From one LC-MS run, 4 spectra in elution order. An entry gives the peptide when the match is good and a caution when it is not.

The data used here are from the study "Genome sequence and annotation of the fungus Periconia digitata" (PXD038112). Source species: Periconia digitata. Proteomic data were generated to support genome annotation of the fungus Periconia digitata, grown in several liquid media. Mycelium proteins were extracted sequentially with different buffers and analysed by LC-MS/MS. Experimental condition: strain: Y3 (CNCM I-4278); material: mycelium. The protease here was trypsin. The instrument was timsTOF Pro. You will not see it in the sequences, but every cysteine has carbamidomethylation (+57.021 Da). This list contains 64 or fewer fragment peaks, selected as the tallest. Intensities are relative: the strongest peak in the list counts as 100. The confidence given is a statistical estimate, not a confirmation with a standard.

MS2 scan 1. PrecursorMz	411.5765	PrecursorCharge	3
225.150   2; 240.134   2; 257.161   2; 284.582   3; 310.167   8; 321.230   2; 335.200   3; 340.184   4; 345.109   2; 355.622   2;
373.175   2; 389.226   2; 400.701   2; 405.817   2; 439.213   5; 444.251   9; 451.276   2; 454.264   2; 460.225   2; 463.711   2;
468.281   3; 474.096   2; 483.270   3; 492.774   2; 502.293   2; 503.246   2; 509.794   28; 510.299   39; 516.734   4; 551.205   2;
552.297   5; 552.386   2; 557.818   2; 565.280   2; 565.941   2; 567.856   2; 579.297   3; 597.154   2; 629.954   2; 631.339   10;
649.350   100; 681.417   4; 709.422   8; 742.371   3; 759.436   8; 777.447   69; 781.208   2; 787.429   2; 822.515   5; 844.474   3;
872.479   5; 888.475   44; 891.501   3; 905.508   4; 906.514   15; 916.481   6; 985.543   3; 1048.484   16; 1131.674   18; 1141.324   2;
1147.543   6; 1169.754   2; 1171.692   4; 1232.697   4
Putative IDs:
1) TILQKPLEYK [near certain]
Marked peaks:
225.150   2 [?]; 240.134   2 [?]; 257.161   2 [internal-QK]; 284.582   3 [?]; 310.167   8 [?]; 321.230   2 [?]; 335.200   3 [?]; 340.184   4 [internal-PLE]; 345.109   2 [?]; 355.622   2 [?];
373.175   2 [?]; 389.226   2 [y6++]; 400.701   2 [?]; 405.817   2 [?]; 439.213   5 [y3]; 444.251   9 [y7-H2O++]; 451.276   2 [?]; 454.264   2 [?]; 460.225   2 [?]; 463.711   2 [?];
468.281   3 [internal-KPLE]; 474.096   2 [?]; 483.270   3 [?]; 492.774   2 [?]; 502.293   2 [?]; 503.246   2 [internal-PLEY]; 509.794   28 [y8++]; 510.299   39 [?]; 516.734   4 [?]; 551.205   2 [?];
552.297   5 [y4]; 552.386   2 [?]; 557.818   2 [y9-NH3++]; 565.280   2 [?]; 565.941   2 [?]; 567.856   2 [?]; 579.297   3 [?]; 597.154   2 [?]; 629.954   2 [?]; 631.339   10 [y5-H2O];
649.350   100 [y5]; 681.417   4 [b6]; 709.422   8 [?]; 742.371   3 [?]; 759.436   8 [y6-H2O]; 777.447   69 [y6]; 781.208   2 [?]; 787.429   2 [?]; 822.515   5 [?]; 844.474   3 [?];
872.479   5 [?]; 888.475   44 [y7-NH3]; 891.501   3 [?]; 905.508   4 [y7]; 906.514   15 [b8-NH3]; 916.481   6 [?]; 985.543   3 [?]; 1048.484   16 [?]; 1131.674   18 [y9]; 1141.324   2 [?];
1147.543   6 [?]; 1169.754   2 [?]; 1171.692   4 [?]; 1232.697   4 [?]

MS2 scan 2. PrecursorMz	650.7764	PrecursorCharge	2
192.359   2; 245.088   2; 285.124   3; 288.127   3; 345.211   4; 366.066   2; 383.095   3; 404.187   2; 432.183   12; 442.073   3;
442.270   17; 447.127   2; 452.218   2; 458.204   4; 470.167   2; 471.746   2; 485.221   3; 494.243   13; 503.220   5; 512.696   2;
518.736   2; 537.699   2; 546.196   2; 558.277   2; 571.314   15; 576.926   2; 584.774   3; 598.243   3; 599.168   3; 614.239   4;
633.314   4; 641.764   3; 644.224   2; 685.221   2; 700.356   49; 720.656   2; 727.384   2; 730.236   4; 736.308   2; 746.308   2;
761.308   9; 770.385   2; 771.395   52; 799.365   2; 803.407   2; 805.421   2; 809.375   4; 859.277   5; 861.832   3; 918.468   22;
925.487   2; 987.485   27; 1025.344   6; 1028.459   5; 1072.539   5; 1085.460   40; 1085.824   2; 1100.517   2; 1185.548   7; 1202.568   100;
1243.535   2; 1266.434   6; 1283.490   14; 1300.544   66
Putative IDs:
1) SQS(+79.97)FAEEPAVR [near certain]
Marked peaks:
192.359   2 [?]; 245.088   2 [?]; 285.124   3 [?]; 288.127   3 [?]; 345.211   4 [?]; 366.066   2 [b3-NH3]; 383.095   3 [b3]; 404.187   2 [?]; 432.183   12 [b4-H3PO4]; 442.073   3 [?];
442.270   17 [y4]; 447.127   2 [?]; 452.218   2 [?]; 458.204   4 [?]; 470.167   2 [?]; 471.746   2 [?]; 485.221   3 [?]; 494.243   13 [y9-H3PO4++]; 503.220   5 [b5-H3PO4]; 512.696   2 [?];
518.736   2 [?]; 537.699   2 [?]; 546.196   2 [?]; 558.277   2 [y10-H3PO4++]; 571.314   15 [y5]; 576.926   2 [?]; 584.774   3 [?]; 598.243   3 [?]; 599.168   3 [?]; 614.239   4 [?];
633.314   4 [?]; 641.764   3 [p-H2O++]; 644.224   2 [?]; 685.221   2 [?]; 700.356   49 [y6]; 720.656   2 [?]; 727.384   2 [?]; 730.236   4 [b6]; 736.308   2 [?]; 746.308   2 [?];
761.308   9 [b7-H3PO4]; 770.385   2 [?]; 771.395   52 [y7]; 799.365   2 [?]; 803.407   2 [?]; 805.421   2 [?]; 809.375   4 [?]; 859.277   5 [b7]; 861.832   3 [?]; 918.468   22 [y8];
925.487   2 [?]; 987.485   27 [y9-H3PO4]; 1025.344   6 [?]; 1028.459   5 [b10-H3PO4]; 1072.539   5 [?]; 1085.460   40 [y9]; 1085.824   2 [?]; 1100.517   2 [?]; 1185.548   7 [?]; 1202.568   100 [?];
1243.535   2 [?]; 1266.434   6 [?]; 1283.490   14 [?]; 1300.544   66 [p]

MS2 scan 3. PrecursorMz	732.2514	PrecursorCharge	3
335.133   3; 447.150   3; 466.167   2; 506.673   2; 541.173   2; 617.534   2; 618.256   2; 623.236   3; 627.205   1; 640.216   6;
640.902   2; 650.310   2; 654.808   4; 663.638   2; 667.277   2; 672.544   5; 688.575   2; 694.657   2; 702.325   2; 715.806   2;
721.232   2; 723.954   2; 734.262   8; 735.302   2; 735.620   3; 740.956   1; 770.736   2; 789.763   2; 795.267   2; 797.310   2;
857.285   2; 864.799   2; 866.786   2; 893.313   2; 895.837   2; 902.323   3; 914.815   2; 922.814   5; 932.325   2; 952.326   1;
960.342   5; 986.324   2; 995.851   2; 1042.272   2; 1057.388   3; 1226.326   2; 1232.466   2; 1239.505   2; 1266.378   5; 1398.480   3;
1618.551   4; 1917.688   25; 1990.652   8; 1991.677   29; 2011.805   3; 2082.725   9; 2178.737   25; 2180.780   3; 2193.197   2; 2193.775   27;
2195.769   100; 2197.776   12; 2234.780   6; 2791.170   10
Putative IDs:
1) GGYGGGQGYGGGQDQGQNGGGQW plus an iron(III) ion in place of three protons (+52.911 Da), site not determined [toss-up]
Marked peaks:
335.133   3 [b4]; 447.150   3 [?]; 466.167   2 [?]; 506.673   2 [?]; 541.173   2 [?]; 617.534   2 [?]; 618.256   2 [y6]; 623.236   3 [?]; 627.205   1 [?]; 640.216   6 [?];
640.902   2 [?]; 650.310   2 [?]; 654.808   4 [?]; 663.638   2 [?]; 667.277   2 [?]; 672.544   5 [?]; 688.575   2 [?]; 694.657   2 [?]; 702.325   2 [?]; 715.806   2 [?];
721.232   2 [?]; 723.954   2 [?]; 734.262   8 [?]; 735.302   2 [?]; 735.620   3 [?]; 740.956   1 [?]; 770.736   2 [?]; 789.763   2 [?]; 795.267   2 [?]; 797.310   2 [b9];
857.285   2 [?]; 864.799   2 [?]; 866.786   2 [?]; 893.313   2 [?]; 895.837   2 [?]; 902.323   3 [?]; 914.815   2 [?]; 922.814   5 [?]; 932.325   2 [?]; 952.326   1 [?];
960.342   5 [?]; 986.324   2 [?]; 995.851   2 [?]; 1042.272   2 [?]; 1057.388   3 [?]; 1226.326   2 [?]; 1232.466   2 [?]; 1239.505   2 [?]; 1266.378   5 [y12-H2O]; 1398.480   3 [y14];
1618.551   4 [y16]; 1917.688   25 [y20]; 1990.652   8 [b22]; 1991.677   29 [?]; 2011.805   3 [?]; 2082.725   9 [?]; 2178.737   25 [?]; 2180.780   3 [?]; 2193.197   2 [?]; 2193.775   27 [?];
2195.769   100 [?]; 2197.776   12 [?]; 2234.780   6 [?]; 2791.170   10 [?]

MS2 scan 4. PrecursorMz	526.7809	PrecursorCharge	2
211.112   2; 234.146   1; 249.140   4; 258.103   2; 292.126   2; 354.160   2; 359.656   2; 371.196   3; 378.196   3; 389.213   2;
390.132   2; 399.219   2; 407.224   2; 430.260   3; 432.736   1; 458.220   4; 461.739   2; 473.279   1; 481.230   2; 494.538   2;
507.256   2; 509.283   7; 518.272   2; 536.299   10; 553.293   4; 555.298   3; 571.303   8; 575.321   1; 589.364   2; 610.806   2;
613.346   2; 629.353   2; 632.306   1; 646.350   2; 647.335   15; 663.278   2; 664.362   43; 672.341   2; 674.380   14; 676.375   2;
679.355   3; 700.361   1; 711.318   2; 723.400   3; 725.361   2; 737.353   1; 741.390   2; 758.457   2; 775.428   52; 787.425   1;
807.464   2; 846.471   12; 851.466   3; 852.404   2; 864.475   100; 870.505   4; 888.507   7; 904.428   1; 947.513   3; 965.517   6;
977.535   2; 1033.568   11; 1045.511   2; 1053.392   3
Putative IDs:
1) STSIQELFK [near certain]
Marked peaks:
211.112   2 [?]; 234.146   1 [?]; 249.140   4 [?]; 258.103   2 [?]; 292.126   2 [?]; 354.160   2 [?]; 359.656   2 [?]; 371.196   3 [b4-H2O]; 378.196   3 [?]; 389.213   2 [?];
390.132   2 [?]; 399.219   2 [?]; 407.224   2 [?]; 430.260   3 [?]; 432.736   1 [?]; 458.220   4 [?]; 461.739   2 [?]; 473.279   1 [?]; 481.230   2 [?]; 494.538   2 [?];
507.256   2 [?]; 509.283   7 [?]; 518.272   2 [p-NH3++]; 536.299   10 [y4]; 553.293   4 [?]; 555.298   3 [?]; 571.303   8 [?]; 575.321   1 [?]; 589.364   2 [?]; 610.806   2 [?];
613.346   2 [?]; 629.353   2 [?]; 632.306   1 [?]; 646.350   2 [y5-H2O]; 647.335   15 [y5-NH3]; 663.278   2 [?]; 664.362   43 [y5]; 672.341   2 [?]; 674.380   14 [?]; 676.375   2 [?];
679.355   3 [?]; 700.361   1 [?]; 711.318   2 [?]; 723.400   3 [?]; 725.361   2 [?]; 737.353   1 [?]; 741.390   2 [b7-H2O]; 758.457   2 [?]; 775.428   52 [?]; 787.425   1 [?];
807.464   2 [?]; 846.471   12 [y7-H2O]; 851.466   3 [?]; 852.404   2 [?]; 864.475   100 [y7]; 870.505   4 [?]; 888.507   7 [?]; 904.428   1 [?]; 947.513   3 [y8-H2O]; 965.517   6 [y8];
977.535   2 [?]; 1033.568   11 [?]; 1045.511   2 [?]; 1053.392   3 [?]